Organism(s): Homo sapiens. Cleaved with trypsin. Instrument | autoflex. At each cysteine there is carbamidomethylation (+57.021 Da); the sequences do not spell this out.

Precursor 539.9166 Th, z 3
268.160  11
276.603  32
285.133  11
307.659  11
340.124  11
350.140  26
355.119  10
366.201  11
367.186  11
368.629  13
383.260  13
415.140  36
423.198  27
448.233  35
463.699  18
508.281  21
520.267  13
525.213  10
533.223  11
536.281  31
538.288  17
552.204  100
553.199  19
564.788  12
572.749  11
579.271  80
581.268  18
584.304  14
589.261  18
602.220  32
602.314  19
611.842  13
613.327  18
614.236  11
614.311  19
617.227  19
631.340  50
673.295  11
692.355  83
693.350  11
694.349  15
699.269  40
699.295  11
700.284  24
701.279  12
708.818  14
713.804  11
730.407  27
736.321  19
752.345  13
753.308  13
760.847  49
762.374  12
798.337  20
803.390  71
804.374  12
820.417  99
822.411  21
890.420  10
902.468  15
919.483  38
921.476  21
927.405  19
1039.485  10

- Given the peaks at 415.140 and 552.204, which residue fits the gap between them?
  Peak-to-peak difference 137.064; matches histidine (H), residue mass 137.059.

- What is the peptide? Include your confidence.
  PSDDHFVQIMCIR, high, 99%

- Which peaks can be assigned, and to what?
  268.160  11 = unassigned
276.603  32 = b5²⁺
285.133  11 = internal HF
307.659  11 = unassigned
340.124  11 = unassigned
350.140  26 = b6²⁺
355.119  10 = unassigned
366.201  11 = unassigned
367.186  11 = unassigned
368.629  13 = unassigned
383.260  13 = unassigned
415.140  36 = b4
423.198  27 = unassigned
448.233  35 = y3
463.699  18 = b8²⁺
508.281  21 = unassigned
520.267  13 = unassigned
525.213  10 = unassigned
533.223  11 = internal QIMC
536.281  31 = unassigned
538.288  17 = unassigned
552.204  100 = b5
553.199  19 = unassigned
564.788  12 = unassigned
572.749  11 = unassigned
579.271  80 = y4
581.268  18 = unassigned
584.304  14 = unassigned
589.261  18 = unassigned
602.220  32 = unassigned
602.314  19 = y9²⁺
611.842  13 = unassigned
613.327  18 = unassigned
614.236  11 = unassigned
614.311  19 = unassigned
617.227  19 = unassigned
631.340  50 = unassigned
673.295  11 = unassigned
692.355  83 = y5
693.350  11 = unassigned
694.349  15 = unassigned
699.269  40 = b6
699.295  11 = unassigned
700.284  24 = unassigned
701.279  12 = unassigned
708.818  14 = y11-NH3²⁺
713.804  11 = b12-NH3²⁺
730.407  27 = unassigned
736.321  19 = unassigned
752.345  13 = y12-NH3²⁺
753.308  13 = unassigned
760.847  49 = y12²⁺
762.374  12 = unassigned
798.337  20 = b7
803.390  71 = y6-NH3
804.374  12 = unassigned
820.417  99 = y6
822.411  21 = unassigned
890.420  10 = unassigned
902.468  15 = y7-NH3
919.483  38 = y7
921.476  21 = unassigned
927.405  19 = unassigned
1039.485  10 = b9

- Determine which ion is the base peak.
  m/z: 552.204 | Ion: b5 | Description: the first 5 residues (PSDDH), charge 1+

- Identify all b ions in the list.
  b4, b5, b6, b7, b8 and b9.

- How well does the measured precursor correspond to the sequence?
  Since the calculated m/z is 539.9219, the error works out to -9.9 ppm.

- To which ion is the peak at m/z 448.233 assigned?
  The m/z 448.233 peak is y3, meaning the last 3 residues (CIR), charge 1+.